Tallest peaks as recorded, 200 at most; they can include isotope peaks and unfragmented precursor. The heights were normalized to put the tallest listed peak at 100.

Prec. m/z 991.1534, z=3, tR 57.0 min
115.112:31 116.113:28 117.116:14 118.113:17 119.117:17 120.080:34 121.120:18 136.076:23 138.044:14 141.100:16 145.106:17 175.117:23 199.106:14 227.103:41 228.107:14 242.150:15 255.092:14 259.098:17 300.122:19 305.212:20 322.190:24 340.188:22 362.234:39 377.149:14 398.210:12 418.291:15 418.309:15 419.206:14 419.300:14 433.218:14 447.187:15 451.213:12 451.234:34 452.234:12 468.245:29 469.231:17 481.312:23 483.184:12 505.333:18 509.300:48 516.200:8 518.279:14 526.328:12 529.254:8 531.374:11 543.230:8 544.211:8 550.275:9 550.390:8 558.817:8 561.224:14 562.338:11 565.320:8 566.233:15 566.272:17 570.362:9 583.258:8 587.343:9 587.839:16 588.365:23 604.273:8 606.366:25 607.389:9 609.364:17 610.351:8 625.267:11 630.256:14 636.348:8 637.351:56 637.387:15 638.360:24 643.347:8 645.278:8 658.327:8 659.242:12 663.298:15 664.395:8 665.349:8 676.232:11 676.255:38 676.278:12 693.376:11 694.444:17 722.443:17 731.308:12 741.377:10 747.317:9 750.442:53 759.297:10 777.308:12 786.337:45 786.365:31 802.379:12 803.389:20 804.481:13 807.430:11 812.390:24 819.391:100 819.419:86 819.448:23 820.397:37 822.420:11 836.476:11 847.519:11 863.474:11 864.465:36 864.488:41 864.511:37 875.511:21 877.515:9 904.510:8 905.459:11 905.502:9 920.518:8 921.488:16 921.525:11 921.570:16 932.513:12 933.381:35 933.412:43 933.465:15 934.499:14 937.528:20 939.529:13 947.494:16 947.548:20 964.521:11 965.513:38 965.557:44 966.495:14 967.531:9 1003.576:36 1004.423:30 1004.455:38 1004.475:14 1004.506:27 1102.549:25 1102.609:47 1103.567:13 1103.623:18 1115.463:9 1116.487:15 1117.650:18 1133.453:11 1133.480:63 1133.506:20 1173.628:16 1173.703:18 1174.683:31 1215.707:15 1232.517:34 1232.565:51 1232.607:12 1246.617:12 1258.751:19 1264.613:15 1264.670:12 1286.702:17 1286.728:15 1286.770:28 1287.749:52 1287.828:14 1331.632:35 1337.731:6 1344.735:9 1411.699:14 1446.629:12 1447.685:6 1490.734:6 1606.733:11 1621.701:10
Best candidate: [iTRAQ8plex]-GFQLNTPSDFNDVVEAFGYDEFR
Match probability: 99%
Not ruled out: none close
Mods: an iTRAQ 8-plex tag on the N-terminus
Formula: C128[13C]7H191N32[15N]O43
Monoisotopic mass: 2970.3979 Da
Peak identities:
y9 1133.480
b3 637.351
b4 750.442
y10 1232.565
b2 509.300
y6 786.337
y7 933.412
b5 864.488
b1 362.234
y8 1004.455
int. PSDFND 676.255
y11 1331.632
y3 451.234
reporter 115.112
reporter 116.113
y2 322.190
b3 13C 638.360
y1 175.117
imm(Y) 136.076
a2 481.312
whole tag 305.212
reporter 121.120
reporter 118.113
reporter 119.117
a3 609.364
int. PSDF 447.187
y3-18 433.218
reporter 117.116
b10 1411.699
int. FGYD 483.184
b9 1264.670
b9-18 1246.617
y12 1446.629
y3 13C 452.234
y9-18 1115.463
Likely also present: [iTRAQ8plex]-LSTPTAQLGLPELQLGIIPGFGGTQR [z=3] - b5 804.481, b6 875.511, b7 1003.576, b10 1286.770

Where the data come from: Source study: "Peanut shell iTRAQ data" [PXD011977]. Organism: Arachis hypogaea. Experimental condition: run type: fraction series; material: shell; extract: high-pH reversed-phase peptide fraction; itraq channels: mixed treatment conditions. The proteins were cleaved with trypsin. Recorded on TripleTOF 5600.